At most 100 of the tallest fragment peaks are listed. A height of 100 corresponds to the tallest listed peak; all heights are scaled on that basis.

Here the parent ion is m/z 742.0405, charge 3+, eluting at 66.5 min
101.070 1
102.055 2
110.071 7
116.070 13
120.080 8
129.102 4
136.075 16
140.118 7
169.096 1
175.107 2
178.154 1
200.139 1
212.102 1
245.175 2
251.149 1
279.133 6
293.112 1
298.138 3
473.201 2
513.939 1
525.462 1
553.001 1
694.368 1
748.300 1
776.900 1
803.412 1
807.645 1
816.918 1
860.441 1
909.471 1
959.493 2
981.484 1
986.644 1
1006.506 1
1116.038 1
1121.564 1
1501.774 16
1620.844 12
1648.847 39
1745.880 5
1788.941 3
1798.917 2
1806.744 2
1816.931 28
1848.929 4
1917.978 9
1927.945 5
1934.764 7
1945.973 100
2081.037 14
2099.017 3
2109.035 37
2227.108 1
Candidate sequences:
1. PPYDKGAFRIEINFPAEYP: 90%
Theoretical neutral mass: 2223.1001 Da | Mass error: -0.2 ppm | Backbone bonds with an ion: 8 of 18 | Protein: Ubiquitin-conjugating enzyme E2 L3 (UBE2L3, Q3MHP1) | Species: Bos taurus | Precursor neutral mass: 2223.100 Da
Labelled peaks:
102.055  imm E
116.070  y1
120.080  imm F
136.075  imm Y
169.096  int(PA)
279.133  y2
293.112  int(EY)
298.138  int(PAE)
473.201  b4
694.368  b12²⁺
1501.774  b13
1620.844  a14
1648.847  b14
1745.880  b15
1788.941  a16
1798.917  b16-H2O
1816.931  b16
1848.929  y16-H2O
1917.978  a17
1945.973  b17
2081.037  a18
2109.035  b18

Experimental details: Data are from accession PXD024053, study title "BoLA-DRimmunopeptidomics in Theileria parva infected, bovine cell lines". Organism of origin: Bos taurus. Enzyme field: none; sample not digested.